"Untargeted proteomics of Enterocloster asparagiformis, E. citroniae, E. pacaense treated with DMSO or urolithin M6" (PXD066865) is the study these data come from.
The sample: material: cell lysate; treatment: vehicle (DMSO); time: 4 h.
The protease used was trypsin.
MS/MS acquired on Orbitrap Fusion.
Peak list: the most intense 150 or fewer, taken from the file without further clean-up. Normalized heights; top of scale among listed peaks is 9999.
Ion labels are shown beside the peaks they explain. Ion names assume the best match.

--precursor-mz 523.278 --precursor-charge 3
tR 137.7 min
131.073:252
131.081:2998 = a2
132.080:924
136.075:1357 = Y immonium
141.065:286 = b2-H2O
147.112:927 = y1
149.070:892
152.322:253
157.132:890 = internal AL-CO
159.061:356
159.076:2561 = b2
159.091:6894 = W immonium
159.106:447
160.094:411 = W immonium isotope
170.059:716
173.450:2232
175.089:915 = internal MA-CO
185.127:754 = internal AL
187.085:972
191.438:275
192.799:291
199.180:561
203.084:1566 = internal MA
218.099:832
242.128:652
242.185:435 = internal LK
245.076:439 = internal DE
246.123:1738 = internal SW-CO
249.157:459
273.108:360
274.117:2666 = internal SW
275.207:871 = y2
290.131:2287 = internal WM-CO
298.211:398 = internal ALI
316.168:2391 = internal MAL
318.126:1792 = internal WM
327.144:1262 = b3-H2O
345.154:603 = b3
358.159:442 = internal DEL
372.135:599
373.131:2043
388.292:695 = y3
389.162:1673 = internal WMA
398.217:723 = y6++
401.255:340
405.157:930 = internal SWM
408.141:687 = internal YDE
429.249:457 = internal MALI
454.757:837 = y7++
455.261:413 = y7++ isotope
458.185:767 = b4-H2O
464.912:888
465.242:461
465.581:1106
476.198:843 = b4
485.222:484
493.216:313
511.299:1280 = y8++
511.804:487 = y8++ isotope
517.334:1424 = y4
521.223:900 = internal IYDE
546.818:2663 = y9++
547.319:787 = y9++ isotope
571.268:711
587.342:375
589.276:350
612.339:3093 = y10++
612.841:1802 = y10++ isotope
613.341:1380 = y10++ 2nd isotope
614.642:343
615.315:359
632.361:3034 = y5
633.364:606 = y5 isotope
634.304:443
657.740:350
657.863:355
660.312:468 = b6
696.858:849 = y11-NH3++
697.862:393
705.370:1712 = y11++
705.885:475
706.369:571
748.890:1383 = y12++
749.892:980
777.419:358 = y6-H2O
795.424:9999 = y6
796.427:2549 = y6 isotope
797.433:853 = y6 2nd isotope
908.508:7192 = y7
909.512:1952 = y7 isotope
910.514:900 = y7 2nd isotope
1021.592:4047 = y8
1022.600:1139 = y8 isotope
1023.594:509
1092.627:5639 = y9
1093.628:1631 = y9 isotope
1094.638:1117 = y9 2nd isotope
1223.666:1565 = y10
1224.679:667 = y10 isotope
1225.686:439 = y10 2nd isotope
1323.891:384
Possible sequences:
1. ASWMALIYDELKK (prob. 0.99)
Cleavages seen: 12 of 12; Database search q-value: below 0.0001